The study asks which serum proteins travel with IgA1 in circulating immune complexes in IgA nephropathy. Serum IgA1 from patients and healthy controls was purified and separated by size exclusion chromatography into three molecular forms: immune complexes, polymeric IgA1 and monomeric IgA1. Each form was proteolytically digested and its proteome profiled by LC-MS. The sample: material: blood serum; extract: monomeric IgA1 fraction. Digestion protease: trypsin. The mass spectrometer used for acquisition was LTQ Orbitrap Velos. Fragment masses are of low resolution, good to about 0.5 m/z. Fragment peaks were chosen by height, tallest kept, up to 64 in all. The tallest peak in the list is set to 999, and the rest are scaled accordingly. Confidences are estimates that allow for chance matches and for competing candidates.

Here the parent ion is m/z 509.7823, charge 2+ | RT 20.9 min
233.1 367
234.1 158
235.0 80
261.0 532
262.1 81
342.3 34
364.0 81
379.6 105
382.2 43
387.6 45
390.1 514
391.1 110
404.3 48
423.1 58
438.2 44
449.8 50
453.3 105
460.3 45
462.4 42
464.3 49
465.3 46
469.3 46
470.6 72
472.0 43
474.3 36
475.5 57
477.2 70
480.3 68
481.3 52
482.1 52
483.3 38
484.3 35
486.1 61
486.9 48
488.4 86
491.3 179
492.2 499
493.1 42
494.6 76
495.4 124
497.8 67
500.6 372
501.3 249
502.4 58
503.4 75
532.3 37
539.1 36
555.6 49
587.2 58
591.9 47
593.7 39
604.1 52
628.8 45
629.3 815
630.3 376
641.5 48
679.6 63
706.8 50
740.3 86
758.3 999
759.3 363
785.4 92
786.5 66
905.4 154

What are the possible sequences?
IFEPQGISK, very high

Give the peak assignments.
y2 +SK at 234.1, y4 +GI at 404.3, y5 +Q at 532.3, y6 +P at 629.3, y7 +E at 758.3, y7++ at 379.6, y8 +F at 905.4, y8++ at 453.3, b2 +IF at 261.0, b3 +E at 390.1, b7 at 785.4, y7-H2O at 740.3, a2 at 233.1, a5 at 587.2, precursor-H2O++ at 500.6, b3 isotope at 391.1, y6 isotope at 630.3, y7 isotope at 759.3

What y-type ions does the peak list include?
y2, y4, y5, y6, y7 and y8.

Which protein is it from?
Inter-alpha-trypsin inhibitor heavy chain H1 (ITIH1, P19827), residues 196 to 204.

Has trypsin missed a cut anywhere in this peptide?
There are none.

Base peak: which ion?
m/z 758.3 = y7; the last 7 residues (EPQGISK), charge 1+.